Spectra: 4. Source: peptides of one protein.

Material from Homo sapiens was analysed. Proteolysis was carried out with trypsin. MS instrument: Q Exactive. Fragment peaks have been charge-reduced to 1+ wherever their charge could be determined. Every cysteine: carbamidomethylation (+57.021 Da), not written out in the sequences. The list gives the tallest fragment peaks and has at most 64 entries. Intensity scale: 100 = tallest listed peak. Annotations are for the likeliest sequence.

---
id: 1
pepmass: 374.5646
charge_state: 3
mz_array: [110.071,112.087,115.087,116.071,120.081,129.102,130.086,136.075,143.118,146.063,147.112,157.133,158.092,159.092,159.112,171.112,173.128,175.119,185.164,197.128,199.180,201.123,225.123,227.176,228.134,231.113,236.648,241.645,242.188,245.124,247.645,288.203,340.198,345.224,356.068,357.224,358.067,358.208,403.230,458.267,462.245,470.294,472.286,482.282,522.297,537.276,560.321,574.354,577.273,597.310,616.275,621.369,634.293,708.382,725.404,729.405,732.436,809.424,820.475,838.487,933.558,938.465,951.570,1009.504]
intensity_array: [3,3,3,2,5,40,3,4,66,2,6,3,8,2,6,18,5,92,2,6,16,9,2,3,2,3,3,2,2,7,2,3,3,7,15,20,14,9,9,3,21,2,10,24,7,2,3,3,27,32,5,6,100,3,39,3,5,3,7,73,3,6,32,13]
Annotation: y1 +R at 175.119; y2 +I at 288.203; y3 +G at 345.224; y4 +H at 482.282; y4²⁺ at 241.645; y5 +D at 597.310; y6 +K at 725.404; y7 +L at 838.487; y8 +I at 951.570; b2 +GL at 171.112; y1-NH3 at 158.092; y6-NH3 at 708.382; y7-H2O at 820.475; y8-H2O at 933.558; a2 at 143.118; int. LI-CO at 199.180; int. LI at 227.176; int. LK at 242.188; int. ILKD at 470.294; immonium H at 110.071; immonium R-NH3 at 112.087
Interpretation: GLILKDHGIR
ID confidence: confident, 99%

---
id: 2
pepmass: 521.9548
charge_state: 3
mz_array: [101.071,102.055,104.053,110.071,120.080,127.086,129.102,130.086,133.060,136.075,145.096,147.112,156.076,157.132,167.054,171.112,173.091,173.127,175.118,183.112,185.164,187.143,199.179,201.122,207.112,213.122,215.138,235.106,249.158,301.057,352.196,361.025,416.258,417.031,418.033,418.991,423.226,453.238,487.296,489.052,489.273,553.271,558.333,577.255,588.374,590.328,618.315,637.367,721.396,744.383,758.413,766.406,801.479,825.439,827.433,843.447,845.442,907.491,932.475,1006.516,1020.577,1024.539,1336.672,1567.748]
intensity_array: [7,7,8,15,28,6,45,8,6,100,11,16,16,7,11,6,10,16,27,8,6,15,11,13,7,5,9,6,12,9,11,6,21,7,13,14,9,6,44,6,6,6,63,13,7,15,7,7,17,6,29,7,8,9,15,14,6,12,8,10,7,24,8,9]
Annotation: y1 +R at 175.118; y3 +LQ at 416.258; y4 +A at 487.296; y5 +A at 558.333; y6 +Y at 721.396; y8 +SV at 907.491; y9 +L at 1020.577; b2 +AT at 173.091; b7 at 744.383; b8 +V at 843.447; b9 +Y at 1006.516; b8-H2O at 825.439; a2 at 145.096; immonium Q at 101.071; immonium E at 102.055; immonium Y at 136.075
Interpretation: ATNEKLSVYAALQR
ID confidence: confident, 99%

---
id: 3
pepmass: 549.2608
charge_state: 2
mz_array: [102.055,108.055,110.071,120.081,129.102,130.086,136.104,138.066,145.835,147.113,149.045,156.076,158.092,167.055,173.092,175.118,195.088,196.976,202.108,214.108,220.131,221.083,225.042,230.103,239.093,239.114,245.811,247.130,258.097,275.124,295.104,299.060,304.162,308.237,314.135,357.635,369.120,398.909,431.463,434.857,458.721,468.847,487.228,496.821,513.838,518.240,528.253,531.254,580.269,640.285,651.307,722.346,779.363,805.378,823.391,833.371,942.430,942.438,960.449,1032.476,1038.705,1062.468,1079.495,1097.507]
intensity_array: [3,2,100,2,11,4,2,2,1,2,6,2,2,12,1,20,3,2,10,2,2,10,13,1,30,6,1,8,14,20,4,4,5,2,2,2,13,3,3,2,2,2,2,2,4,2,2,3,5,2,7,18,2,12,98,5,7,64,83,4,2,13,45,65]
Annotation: y1 +R at 175.118; y2 +E at 304.162; y4 +FE at 580.269; y5 +A at 651.307; y6 +A at 722.346; y7 +T at 823.391; y8 +H at 960.449; b2 +HH at 275.124; b5 +TAA at 518.240; y1-NH3 at 158.092; y7-H2O at 805.378; y8-H2O at 942.438; a2 at 247.130; p at 1097.507; int. TA at 173.092; int. HT at 239.114; immonium E at 102.055; immonium H at 110.071; immonium F at 120.081
Interpretation: HHTAAFEER
ID confidence: confident, 99%

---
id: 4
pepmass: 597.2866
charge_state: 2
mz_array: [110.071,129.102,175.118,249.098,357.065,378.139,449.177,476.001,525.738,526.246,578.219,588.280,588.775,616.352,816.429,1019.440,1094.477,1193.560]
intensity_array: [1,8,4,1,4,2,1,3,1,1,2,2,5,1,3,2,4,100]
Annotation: y1 +R at 175.118; y5 at 616.352; y7 +AE at 816.429; b2 +[Gln->pyro-Glu]-QH at 249.098; b3 +E at 378.139; b4 +A at 449.177; b5 +E at 578.219; b9 at 1019.440; p-H2O²⁺ at 588.280; p-NH3²⁺ at 588.775; p at 1193.560; immonium H at 110.071
Interpretation: [Gln->pyro-Glu]-QHEAEEGVRR
ID confidence: confident, 99%

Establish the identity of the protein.
Plectin (PLEC, Q15149).